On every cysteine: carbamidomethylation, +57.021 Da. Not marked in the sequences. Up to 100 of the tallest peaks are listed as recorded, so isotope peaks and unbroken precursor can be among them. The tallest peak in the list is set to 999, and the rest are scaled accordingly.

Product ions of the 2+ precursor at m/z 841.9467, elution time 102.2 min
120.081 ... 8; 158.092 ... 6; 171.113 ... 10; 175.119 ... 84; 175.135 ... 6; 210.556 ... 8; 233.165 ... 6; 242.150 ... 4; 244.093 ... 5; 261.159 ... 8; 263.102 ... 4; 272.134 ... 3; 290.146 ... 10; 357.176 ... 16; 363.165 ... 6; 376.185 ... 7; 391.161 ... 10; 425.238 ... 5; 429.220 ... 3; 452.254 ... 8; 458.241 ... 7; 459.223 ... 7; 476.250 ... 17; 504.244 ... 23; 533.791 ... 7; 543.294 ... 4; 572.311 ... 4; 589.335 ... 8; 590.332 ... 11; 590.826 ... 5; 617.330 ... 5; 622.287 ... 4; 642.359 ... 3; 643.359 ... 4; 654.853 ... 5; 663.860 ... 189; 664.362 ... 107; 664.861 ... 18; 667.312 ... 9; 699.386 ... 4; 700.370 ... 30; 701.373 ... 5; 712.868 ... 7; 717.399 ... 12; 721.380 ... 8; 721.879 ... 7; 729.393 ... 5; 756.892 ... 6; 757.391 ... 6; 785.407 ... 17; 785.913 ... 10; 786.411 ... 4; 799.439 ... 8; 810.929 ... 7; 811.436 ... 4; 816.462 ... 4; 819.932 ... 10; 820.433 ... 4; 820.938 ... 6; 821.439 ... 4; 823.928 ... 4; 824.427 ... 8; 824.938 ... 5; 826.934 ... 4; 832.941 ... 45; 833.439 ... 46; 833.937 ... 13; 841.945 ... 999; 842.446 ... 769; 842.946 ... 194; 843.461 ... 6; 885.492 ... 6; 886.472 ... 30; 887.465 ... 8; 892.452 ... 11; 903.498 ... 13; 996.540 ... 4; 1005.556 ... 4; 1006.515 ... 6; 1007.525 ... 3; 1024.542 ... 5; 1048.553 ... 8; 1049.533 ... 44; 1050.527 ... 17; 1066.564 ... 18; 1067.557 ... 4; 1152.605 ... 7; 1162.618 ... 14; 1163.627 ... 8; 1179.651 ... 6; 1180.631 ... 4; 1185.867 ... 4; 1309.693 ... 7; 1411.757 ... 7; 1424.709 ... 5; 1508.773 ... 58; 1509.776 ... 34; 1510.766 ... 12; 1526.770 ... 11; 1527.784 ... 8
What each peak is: 175.119 (y1); 290.146 (y2); 717.399 (y6); 816.462 (y7); 903.498 (y8); 452.254 (y8++); 1066.564 (y9); 533.791 (y9++); 1179.651 (y10); 590.332 (y10++); 663.860 (y11++); 721.380 (y12++); 756.892 (y13++); 785.407 (y14++); 171.113 (b2); 242.150 (b3); 357.176 (b4); 504.244 (b5); 617.330 (b6); 1508.773 (b14); 158.092 (y1-NH3); 272.134 (y2-H2O); 429.220 (y3-NH3); 642.359 (y5-H2O); 643.359 (y5-NH3); 699.386 (y6-H2O); 700.370 (y6-NH3); 799.439 (y7-NH3); 885.492 (y8-H2O); 886.472 (y8-NH3); 1048.553 (y9-H2O); 1049.533 (y9-NH3); 1162.618 (y10-NH3); 1309.693 (y11-NH3); 654.853 (y11-H2O++); 1424.709 (y12-NH3); 712.868 (y12-NH3++); 476.250 (a5); 589.335 (a6); 832.941 (precursor-H2O++); 841.945 (precursor++); 233.165 (internal FL-CO); 244.093 (internal GAD); 261.159 (internal FL); 263.102 (internal DF); 376.185 (internal DFL); 391.161 (internal GADF); 120.081 (imm(F)); 664.362 (y11++ isotope); 664.861 (y11++ 2nd isotope); 701.373 (y6-NH3 isotope); 721.879 (y12++ isotope); 757.391 (y13++ isotope); 785.913 (y14++ isotope); 786.411 (y14++ 2nd isotope); 833.439 (precursor-H2O++ isotope); 833.937 (precursor-H2O++ 2nd isotope); 842.446 (precursor++ isotope); 842.946 (precursor++ 2nd isotope); 1050.527 (y9-NH3 isotope); 1163.627 (y10-NH3 isotope); 1509.776 (b14 isotope)
Leading candidate: IGADFLYSVGTLRDR (firm)
Modifications: none
Elemental formula: C75H119N21O23
Calculated monoisotopic mass: 1681.8788 Da
Precursor error: +0.0 ppm
Intensity explained: 93%
Cleavages seen: 11 of 14
Stretches of unproven order: G10-R13

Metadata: The sample was sourced from Bacillus atrophaeus ATCC 9372. Conditions of this sample: strain: ATCC 9372; material: spores; extract: SDS-PAGE single band, trypsin digest. The protein sample was treated with trypsin for digestion. Run on Q Exactive HF.